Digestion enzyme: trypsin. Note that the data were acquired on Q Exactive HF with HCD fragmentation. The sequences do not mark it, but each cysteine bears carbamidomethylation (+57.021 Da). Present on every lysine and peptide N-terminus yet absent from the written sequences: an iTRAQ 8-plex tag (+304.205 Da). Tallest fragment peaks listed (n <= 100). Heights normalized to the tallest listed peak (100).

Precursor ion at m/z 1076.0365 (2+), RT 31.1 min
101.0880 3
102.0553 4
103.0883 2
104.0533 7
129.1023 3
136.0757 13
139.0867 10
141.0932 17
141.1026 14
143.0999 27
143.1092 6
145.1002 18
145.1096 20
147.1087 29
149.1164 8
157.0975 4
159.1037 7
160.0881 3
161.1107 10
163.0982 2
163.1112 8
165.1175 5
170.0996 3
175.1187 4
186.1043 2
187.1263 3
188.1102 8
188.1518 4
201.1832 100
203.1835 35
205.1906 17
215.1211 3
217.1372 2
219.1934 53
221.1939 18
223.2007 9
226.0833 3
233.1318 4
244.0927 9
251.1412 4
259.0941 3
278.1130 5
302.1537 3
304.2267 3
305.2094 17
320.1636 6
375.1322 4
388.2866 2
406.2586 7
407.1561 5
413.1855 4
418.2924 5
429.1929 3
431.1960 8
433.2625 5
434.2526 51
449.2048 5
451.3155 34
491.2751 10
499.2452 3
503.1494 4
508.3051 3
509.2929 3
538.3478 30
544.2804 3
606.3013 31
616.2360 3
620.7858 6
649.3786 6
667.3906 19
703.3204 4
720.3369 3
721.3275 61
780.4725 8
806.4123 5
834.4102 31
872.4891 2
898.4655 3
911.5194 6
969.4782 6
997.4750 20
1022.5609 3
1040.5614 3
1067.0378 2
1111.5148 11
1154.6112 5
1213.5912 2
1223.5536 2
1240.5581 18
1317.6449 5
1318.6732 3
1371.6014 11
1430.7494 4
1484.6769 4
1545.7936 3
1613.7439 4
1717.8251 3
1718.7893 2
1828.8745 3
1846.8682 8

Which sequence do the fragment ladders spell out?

Since the precursor at m/z 1076.0365 has charge 2+, its neutral mass is 2150.058 Da.

Reading from the C-terminal end, the y series starts at water plus a proton (19.018):
y1 451.3155: +432.2977 = K(+304.21)
y2 538.3478: +87.0323 = S
y3 667.3906: +129.0428 = E
y4 780.4725: +113.0819 = L/I
y5 911.5194: +131.0469 = M
y6 1040.5614: +129.0420 = E
y7 1154.6112: +114.0498 = N
y9 1430.7494: +276.1382 = possibly L/I + Y (order not shown)
y10 1545.7936: +115.0442 = D
y12 1717.8251: +172.0315 = possibly D + G (order not shown)
MH+ minus the last y ion: 433.24 = E with the terminal +304.21

b series, read from the N-terminus, beginning at a proton (1.007):
b1 434.2526: +433.2453 = E with the terminal +304.21
b2 491.2751: +57.0225 = G
b3 606.3013: +115.0262 = a gap consistent with D
b4 721.3275: +115.0262 = D
b5 834.4102: +113.0827 = L/I
b6 997.4750: +163.0648 = Y
b7 1111.5148: +114.0398 = N
b8 1240.5581: +129.0433 = E
b9 1371.6014: +131.0433 = M
b10 1484.6769: +113.0755 = L/I
Step from the final b ion to the whole peptide (MH+ - H2O): 648.38 = residues not identified by this step

Sequence with mass gaps: EG<gap 115.0262>DLYNEMLESK. L stands for leucine or isoleucine, which have the same mass.

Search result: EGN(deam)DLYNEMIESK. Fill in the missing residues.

- N(deam): calculated 115.027, observed 115.0262
Its calculated mass is 2150.066 Da, and the precursor gives 2150.058.

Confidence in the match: firm
Annotated peaks:
| m/z | ion |
|---|---|
| 721.3275 | b4+ |
| 434.2526 | b1+ |
| 451.3155 | y1+ |
| 606.3013 | b3+ |
| 834.4102 | b5+ |
| 538.3478 | y2+ |
| 997.4750 | b6+ |
| 667.3906 | y3+ |
| 1240.5581 | b8+ |
| 305.2094 | intact tag |
| 136.0757 | imm. Y |
| 1111.5148 | b7+ |
| 1371.6014 | b9+ |
| 491.2751 | b2+ |
| 780.4725 | y4+ |
| 406.2586 | a1+ |
| 104.0533 | imm. M |
| 911.5194 | y5+ |
| 649.3786 | y3-H2O+ |
| 969.4782 | a6+ |
| 806.4123 | a5+ |
| 1154.6112 | y7+ |
| 1317.6449 | y8+ |
| 407.1561 | internal YNE |
| 1484.6769 | b10+ |
| 375.1322 | internal NEM |
| 1430.7494 | y9+ |
| 703.3204 | b4-H2O+ |
| 1613.7439 | b11+ |
| 102.0553 | imm. E |
| 1040.5614 | y6+ |
| 1717.8251 | y12+ |
| 1545.7936 | y10+ |
| 1067.0378 | precursor-H2O++ |